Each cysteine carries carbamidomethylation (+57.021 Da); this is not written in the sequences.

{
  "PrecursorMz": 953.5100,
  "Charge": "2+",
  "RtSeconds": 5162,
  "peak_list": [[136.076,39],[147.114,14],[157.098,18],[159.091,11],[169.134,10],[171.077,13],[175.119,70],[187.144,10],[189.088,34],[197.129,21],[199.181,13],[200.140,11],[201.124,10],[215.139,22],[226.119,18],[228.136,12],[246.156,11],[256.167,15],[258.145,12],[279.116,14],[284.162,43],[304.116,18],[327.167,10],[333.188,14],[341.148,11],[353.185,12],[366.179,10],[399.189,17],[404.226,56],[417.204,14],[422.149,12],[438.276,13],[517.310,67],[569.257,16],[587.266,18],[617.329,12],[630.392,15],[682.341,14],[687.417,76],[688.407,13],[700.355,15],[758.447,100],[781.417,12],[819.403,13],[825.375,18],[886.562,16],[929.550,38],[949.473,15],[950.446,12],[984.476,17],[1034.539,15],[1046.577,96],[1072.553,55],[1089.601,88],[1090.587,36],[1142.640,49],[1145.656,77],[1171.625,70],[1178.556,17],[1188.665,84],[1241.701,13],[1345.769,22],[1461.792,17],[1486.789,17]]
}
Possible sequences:
1. STLTDSLVCK[Carbamyl]AGIIASAR (90%)
2. [Carbamyl]-STLTDSLVCKAGIIASAR (10%)
Chemical formula: C79H140N24O28S
Precursor mass error: +3.4 ppm
Backbone bonds with an ion: 12 of 17
Source protein: Elongation factor 2 (EEF2, P13639)
Residues: 33-50
Organism: Homo sapiens
Residues whose order the peaks leave open: S1-T2, L3-L7
Peak labels for the leading candidate: y(1) 175.119, y(2) 246.156, y(3) 333.188, y(4) 404.226, y(5) 517.310, y(6) 630.392, y(7) 687.417, y(8) 758.447, y(9) 929.550, y(10) 1089.601, y(11) 1188.665, b(2) 189.088, y(10)-NH3 1072.553, y(11)-NH3 1171.625, y(14)-NH3 1486.789, b(2)-H2O 171.077, b(3)-H2O 284.162, b(6)-H2O 587.266, b(7)-H2O 700.355, int. TL-CO 187.144, int. TL-H2O 197.129, int. SL 201.124, int. TL 215.139, int. TDS 304.116

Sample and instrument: Sampled organism(s): Homo sapiens. The sample: method: shotgun proteomics, Q Exactive. Proteins were proteolysed with trypsin. How were the ions fragmented? By HCD.